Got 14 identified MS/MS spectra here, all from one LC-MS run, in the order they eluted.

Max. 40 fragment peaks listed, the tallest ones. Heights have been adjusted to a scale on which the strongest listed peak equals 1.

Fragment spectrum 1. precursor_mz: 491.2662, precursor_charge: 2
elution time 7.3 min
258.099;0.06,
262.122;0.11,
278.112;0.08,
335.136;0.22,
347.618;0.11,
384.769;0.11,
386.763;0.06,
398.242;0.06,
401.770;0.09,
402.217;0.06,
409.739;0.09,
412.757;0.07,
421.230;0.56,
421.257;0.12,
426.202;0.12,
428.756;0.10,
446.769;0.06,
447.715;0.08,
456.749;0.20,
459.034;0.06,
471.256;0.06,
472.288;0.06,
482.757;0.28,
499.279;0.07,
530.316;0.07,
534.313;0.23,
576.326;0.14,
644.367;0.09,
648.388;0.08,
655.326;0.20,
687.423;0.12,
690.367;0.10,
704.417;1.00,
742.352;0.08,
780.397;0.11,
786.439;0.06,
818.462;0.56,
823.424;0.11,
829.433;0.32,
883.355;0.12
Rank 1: YNGLIHHK - very high, 98%
Molecular formula: C45H68N14O11
Explained intensity: 51%
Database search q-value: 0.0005
Peak annotations: y3 = 421.230 | y4 = 534.313 | y6 = 704.417 | y7 = 818.462 | y7++ = 409.739 | b2 = 278.112 | b3 = 335.136 | p-NH3++ = 482.757 | internal-NGLI = 398.242 | internal-GLIH = 421.257

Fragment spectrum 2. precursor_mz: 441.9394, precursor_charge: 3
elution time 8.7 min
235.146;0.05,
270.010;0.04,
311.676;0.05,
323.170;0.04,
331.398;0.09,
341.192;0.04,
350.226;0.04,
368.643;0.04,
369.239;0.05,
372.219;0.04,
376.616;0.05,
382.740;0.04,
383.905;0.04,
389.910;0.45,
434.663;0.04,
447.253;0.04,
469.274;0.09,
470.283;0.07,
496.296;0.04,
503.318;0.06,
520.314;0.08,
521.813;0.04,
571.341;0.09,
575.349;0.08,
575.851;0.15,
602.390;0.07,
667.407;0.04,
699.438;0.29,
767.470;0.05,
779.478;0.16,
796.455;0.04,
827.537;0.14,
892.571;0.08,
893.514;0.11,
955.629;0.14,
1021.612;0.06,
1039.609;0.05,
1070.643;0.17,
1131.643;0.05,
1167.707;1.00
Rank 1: GVPDKKPVVEKK - very high, 99%
Molecular formula: C60H106N16O17
Explained intensity: 63%
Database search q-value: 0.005
Peak annotations: y4 = 503.318 | y5 = 602.390 | y6 = 699.438 | y6++ = 350.226 | y7 = 827.537 | y8 = 955.629 | y9 = 1070.643 | y10 = 1167.707 | y10+++ = 389.910 | y10-H2O++ = 575.349 | y10-NH3++ = 575.851 | internal-PDKK = 469.274

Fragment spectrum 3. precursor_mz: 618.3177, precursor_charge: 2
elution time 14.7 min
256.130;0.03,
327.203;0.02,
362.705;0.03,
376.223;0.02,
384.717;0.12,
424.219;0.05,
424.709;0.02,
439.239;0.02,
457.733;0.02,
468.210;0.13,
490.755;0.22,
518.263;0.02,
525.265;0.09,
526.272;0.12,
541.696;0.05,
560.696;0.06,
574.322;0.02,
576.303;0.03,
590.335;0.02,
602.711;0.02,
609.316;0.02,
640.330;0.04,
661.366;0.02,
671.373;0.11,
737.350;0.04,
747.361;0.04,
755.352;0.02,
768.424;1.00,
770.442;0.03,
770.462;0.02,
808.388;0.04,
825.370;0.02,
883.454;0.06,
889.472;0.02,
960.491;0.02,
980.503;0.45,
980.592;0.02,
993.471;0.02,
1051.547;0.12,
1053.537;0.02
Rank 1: SPAPDPPTQTPK - very high, 99%
Molecular formula: C54H86N14O19
Explained intensity: 79%
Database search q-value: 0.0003
Peak annotations: y5 = 574.322 | y6 = 671.373 | y7 = 768.424 | y7++ = 384.717 | y8 = 883.454 | y9 = 980.503 | y9++ = 490.755 | y10 = 1051.547 | y10++ = 526.272 | b3 = 256.130 | b5 = 468.210 | y3-H2O = 327.203 | p-H2O++ = 609.316 | internal-PPTQ = 424.219 | internal-PPTQT = 525.265

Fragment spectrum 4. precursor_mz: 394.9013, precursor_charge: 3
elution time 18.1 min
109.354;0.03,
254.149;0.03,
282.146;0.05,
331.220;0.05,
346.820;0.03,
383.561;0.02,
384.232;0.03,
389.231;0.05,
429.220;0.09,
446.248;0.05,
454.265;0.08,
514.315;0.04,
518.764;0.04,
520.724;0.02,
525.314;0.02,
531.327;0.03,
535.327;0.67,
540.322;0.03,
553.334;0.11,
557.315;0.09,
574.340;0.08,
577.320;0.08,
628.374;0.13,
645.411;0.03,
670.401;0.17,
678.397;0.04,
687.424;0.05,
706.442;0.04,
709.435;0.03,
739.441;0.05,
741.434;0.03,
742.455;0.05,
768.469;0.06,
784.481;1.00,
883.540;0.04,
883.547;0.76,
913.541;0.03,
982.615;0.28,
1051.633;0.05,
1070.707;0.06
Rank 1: (+42.01)-ASVVPLKDRR - very high, 99%
Molecular formula: C51H91N17O15
Explained intensity: 77%
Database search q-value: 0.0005
Peak annotations: y2 = 331.220 | y3 = 446.248 | y4 = 574.340 | y5 = 687.424 | y6 = 784.481 | y7 = 883.547 | y8 = 982.615 | y9++ = 535.327 | y3-NH3 = 429.220 | y4-NH3 = 557.315 | y5-NH3 = 670.401 | y6-NH3++ = 384.232 | y9-H2O = 1051.633 | b3-H2O = 282.146 | p-NH3+++ = 389.231 | internal-PLKD = 454.265

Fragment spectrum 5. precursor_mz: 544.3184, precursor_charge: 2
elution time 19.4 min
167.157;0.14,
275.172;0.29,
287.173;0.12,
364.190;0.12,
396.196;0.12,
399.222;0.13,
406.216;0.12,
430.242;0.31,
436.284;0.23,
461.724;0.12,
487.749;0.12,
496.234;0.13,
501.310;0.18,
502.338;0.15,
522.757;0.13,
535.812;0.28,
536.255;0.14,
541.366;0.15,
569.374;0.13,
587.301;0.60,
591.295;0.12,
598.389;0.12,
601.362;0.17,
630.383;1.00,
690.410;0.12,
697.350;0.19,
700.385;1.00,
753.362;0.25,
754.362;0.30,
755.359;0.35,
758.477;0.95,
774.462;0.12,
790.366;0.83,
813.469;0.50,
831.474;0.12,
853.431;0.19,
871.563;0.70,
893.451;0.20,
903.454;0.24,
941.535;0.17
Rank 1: SELKELIQK - very high, 99%
Molecular formula: C48H86N12O16
Explained intensity: 50%
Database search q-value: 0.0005
Peak annotations: y2 = 275.172 | y5 = 630.383 | y6 = 758.477 | y7 = 871.563 | y7++ = 436.284 | b5 = 587.301 | b6 = 700.385 | b7 = 813.469 | b8 = 941.535 | p-NH3++ = 535.812

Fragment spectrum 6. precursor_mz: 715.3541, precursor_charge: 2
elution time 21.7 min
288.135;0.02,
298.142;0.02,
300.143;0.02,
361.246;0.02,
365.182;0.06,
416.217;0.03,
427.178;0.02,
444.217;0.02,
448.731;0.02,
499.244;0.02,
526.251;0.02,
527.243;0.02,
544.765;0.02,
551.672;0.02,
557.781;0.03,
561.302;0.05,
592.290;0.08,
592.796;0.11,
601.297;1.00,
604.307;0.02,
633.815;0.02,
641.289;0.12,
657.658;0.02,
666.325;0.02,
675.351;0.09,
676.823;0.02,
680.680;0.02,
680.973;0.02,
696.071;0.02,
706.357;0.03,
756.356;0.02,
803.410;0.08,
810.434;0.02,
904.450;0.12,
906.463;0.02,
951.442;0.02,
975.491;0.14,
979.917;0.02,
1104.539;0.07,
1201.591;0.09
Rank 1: EVPEATQNPVSMK - very high, 99%
Molecular formula: C60H100N16O22S
Explained intensity: 77%
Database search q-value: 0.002
Peak annotations: y3 = 365.182 | y5 = 561.302 | y6 = 675.351 | y7 = 803.410 | y8 = 904.450 | y9 = 975.491 | y10 = 1104.539 | y11 = 1201.591 | y11++ = 601.297 | b5 = 526.251 | y8-NH3++ = 444.217 | y11-H2O++ = 592.290 | p-H2O++ = 706.357 | internal-PEA = 298.142 | internal-PEATQ = 527.243 | internal-PEATQN = 641.289

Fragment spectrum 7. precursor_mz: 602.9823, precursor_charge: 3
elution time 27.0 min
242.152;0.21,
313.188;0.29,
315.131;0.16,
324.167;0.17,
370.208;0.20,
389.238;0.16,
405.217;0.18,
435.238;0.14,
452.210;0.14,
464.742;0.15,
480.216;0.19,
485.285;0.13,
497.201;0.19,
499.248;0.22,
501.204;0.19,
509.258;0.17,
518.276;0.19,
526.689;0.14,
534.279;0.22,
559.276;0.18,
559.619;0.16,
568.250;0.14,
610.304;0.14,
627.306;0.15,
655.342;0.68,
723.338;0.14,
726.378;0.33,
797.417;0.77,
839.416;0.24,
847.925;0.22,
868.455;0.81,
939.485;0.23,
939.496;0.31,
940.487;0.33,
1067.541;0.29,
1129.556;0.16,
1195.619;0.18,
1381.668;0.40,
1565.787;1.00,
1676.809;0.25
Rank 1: LQALANEQAAAAHELEK - very high, 99%
Molecular formula: C77H127N23O27
Explained intensity: 59%
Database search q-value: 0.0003
Peak annotations: y3 = 389.238 | y4 = 518.276 | y5 = 655.342 | y6 = 726.378 | y7 = 797.417 | y10 = 1067.541 | y10++ = 534.279 | y13 = 1381.668 | y15 = 1565.787 | b2 = 242.152 | b3 = 313.188 | b8 = 868.455 | b9 = 939.485 | y16-NH3 = 1676.809 | internal-ANE = 315.131 | internal-ALAN = 370.208

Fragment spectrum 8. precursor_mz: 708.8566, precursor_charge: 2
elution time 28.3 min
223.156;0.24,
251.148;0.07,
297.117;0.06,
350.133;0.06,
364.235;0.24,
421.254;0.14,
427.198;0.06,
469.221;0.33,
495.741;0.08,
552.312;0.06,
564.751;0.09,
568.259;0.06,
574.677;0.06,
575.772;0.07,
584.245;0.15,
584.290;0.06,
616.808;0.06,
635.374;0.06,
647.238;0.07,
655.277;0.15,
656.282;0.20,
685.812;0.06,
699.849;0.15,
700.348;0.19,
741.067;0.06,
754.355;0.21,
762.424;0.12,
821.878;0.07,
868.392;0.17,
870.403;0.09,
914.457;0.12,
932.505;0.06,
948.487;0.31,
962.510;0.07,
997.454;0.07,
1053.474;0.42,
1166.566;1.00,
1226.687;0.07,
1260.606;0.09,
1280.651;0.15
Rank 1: HILGQNVADYMR - very high, 99%
Molecular formula: C61H97N19O18S
Explained intensity: 68%
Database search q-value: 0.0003
Peak annotations: y3 = 469.221 | y4 = 584.245 | y5 = 655.277 | y6 = 754.355 | y7 = 868.392 | y9 = 1053.474 | y10 = 1166.566 | b2 = 251.148 | b3 = 364.235 | b4 = 421.254 | b7 = 762.424 | b9 = 948.487 | a2 = 223.156 | p-H2O++ = 699.849 | p-NH3++ = 700.348 | internal-ADY = 350.133

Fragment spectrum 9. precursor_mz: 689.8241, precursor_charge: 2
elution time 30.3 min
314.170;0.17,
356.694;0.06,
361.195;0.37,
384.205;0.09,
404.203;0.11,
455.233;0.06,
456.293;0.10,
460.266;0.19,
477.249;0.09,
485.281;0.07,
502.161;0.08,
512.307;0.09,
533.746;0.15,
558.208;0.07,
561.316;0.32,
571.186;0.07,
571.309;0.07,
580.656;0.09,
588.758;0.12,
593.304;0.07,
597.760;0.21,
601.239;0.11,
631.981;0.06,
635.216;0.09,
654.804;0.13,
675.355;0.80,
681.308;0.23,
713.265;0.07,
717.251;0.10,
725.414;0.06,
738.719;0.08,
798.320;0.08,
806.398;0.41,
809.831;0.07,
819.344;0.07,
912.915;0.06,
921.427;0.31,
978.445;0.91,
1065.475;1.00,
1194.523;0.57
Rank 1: ALESGDMNTVWR - very high, 99%
Molecular formula: C58H91N17O20S
Explained intensity: 71%
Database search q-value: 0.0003
Peak annotations: y2 = 361.195 | y3 = 460.266 | y4 = 561.316 | y5 = 675.355 | y6 = 806.398 | y7 = 921.427 | y8 = 978.445 | y9 = 1065.475 | y10 = 1194.523 | y10++ = 597.760 | b3 = 314.170 | y10-H2O++ = 588.758 | p-NH3++ = 681.308

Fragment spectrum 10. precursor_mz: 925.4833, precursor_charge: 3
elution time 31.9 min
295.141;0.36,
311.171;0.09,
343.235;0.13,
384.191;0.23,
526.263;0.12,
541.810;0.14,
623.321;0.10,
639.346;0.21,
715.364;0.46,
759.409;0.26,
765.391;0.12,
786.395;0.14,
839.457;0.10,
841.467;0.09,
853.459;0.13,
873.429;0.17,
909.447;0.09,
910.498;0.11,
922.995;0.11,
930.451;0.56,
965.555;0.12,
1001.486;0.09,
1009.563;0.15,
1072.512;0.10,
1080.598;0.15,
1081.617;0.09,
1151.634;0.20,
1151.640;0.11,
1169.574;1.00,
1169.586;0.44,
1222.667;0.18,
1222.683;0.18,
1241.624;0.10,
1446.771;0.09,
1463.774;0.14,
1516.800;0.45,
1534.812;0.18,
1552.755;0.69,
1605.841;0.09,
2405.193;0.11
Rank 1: LASVPSGGAVAVAAAPGSAAPAAGSAPAAAEEK - high, 90%
Molecular formula: C119H196N34O42
Explained intensity: 59%
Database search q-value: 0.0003
Peak annotations: y7 = 715.364 | y8 = 786.395 | y9 = 873.429 | y10 = 930.451 | y11 = 1001.486 | y12 = 1072.512 | y13 = 1169.574 | y18 = 1552.755 | b10 = 839.457 | b11 = 910.498 | b12 = 1009.563 | b13 = 1080.598 | b14 = 1151.640 | b15 = 1222.683 | b18 = 1463.774 | b19 = 1534.812 | b20 = 1605.841 | b19-H2O = 1516.800 | internal-AAAP = 311.171

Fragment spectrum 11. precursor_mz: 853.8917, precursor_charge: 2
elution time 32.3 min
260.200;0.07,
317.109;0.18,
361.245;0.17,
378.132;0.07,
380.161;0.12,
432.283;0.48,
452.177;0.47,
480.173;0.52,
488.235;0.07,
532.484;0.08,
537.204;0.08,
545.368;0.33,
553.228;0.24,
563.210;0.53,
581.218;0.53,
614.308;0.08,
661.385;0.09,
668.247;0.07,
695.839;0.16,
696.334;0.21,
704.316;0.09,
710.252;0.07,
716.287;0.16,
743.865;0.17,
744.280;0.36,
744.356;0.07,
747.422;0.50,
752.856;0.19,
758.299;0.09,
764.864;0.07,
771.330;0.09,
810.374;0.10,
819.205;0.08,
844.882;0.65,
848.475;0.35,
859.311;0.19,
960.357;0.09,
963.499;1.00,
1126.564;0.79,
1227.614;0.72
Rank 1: SDGGYTYDTSDLATIK - very high, 99%
Molecular formula: C73H111N17O30
Explained intensity: 90%
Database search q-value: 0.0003
Peak annotations: y2 = 260.200 | y3 = 361.245 | y4 = 432.283 | y5 = 545.368 | y7 = 747.422 | y8 = 848.475 | y9 = 963.499 | y10 = 1126.564 | y11 = 1227.614 | y11++ = 614.308 | y12++ = 695.839 | y14++ = 752.856 | y15++ = 810.374 | b4 = 317.109 | b5 = 480.173 | b6 = 581.218 | b7 = 744.280 | b8 = 859.311 | b9 = 960.357 | y14-H2O++ = 743.865 | y14-NH3++ = 744.356 | b6-H2O = 563.210 | a5 = 452.177 | a6 = 553.228 | a7 = 716.287 | p-H2O++ = 844.882 | y12++ iso1 = 696.334

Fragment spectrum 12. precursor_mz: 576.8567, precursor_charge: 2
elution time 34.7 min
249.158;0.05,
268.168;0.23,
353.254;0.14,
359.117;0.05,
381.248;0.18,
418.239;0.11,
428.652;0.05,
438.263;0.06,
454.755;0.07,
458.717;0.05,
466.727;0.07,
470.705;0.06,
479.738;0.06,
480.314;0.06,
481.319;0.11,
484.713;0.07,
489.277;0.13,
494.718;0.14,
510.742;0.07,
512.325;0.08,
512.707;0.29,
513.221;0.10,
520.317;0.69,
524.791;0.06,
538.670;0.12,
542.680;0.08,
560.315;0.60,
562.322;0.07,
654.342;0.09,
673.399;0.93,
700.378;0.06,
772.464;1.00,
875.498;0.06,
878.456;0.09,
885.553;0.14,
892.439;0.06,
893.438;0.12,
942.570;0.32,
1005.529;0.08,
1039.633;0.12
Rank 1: IPGIVIAASGVR - very high, 99%
Molecular formula: C52H93N15O14
Explained intensity: 67%
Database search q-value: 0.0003
Peak annotations: y4 = 418.239 | y5 = 489.277 | y6 = 560.315 | y7 = 673.399 | y8 = 772.464 | y9 = 885.553 | y10 = 942.570 | y11 = 1039.633 | y11++ = 520.317 | b3 = 268.168 | b4 = 381.248 | b5 = 480.314 | a4 = 353.254

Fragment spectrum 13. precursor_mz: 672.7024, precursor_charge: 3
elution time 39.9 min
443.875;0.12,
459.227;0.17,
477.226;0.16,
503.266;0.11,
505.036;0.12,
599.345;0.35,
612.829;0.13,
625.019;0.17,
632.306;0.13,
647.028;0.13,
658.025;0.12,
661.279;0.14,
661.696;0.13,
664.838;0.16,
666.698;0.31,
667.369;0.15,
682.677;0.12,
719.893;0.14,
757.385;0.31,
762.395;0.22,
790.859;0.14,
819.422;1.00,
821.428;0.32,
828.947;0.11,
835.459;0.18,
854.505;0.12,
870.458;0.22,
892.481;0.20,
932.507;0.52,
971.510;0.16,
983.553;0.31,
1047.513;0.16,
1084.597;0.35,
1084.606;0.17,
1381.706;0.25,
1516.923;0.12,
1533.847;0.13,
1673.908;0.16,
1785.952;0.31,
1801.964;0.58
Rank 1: TIEDLRDKILGATIENSK - high, 90%
Molecular formula: C86H150N24O31
Explained intensity: 45%
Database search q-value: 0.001
Peak annotations: y4 = 477.226 | y7 = 762.395 | y8 = 819.422 | y9 = 932.507 | y16 = 1801.964 | b8 = 971.510 | b9 = 1084.597 | b10++ = 599.345 | y4-H2O = 459.227 | y16-H2O++ = 892.481 | p-H2O+++ = 666.698

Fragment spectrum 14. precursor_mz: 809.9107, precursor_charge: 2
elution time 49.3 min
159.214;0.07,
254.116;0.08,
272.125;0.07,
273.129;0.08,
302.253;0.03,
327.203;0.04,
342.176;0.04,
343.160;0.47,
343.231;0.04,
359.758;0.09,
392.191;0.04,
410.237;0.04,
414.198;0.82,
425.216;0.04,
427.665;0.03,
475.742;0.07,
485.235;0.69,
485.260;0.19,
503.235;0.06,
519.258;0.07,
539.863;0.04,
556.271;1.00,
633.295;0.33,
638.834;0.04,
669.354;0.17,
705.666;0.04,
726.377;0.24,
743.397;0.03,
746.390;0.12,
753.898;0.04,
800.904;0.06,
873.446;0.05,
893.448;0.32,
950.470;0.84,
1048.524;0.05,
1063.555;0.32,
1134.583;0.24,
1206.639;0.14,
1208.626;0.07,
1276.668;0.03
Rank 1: (+42.01)-ATGAAAALGFLNQESR - very high, 99%
Molecular formula: C69H111N21O24
Explained intensity: 82%
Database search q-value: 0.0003
Peak annotations: y4 = 519.258 | y5 = 633.295 | y7 = 893.448 | y8 = 950.470 | y8++ = 475.742 | y9 = 1063.555 | y10 = 1134.583 | y12 = 1276.668 | y12++ = 638.834 | b3 = 272.125 | b4 = 343.160 | b5 = 414.198 | b6 = 485.235 | b7 = 556.271 | b8 = 669.354 | b9 = 726.377 | b10 = 873.446 | b3-H2O = 254.116 | p-H2O++ = 800.904 | internal-AAAL = 327.203

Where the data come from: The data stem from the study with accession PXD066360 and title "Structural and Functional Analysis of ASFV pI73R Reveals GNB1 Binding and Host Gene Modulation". The sample was obtained from Sus scrofa domesticus. Recorded for this sample: strain: WSL (wild boar lung cell line); material: cells; genotype: overexpression of ASFV pI73R-GFP. Protein cleavage by trypsin. Mass spectrometer: timsTOF Pro.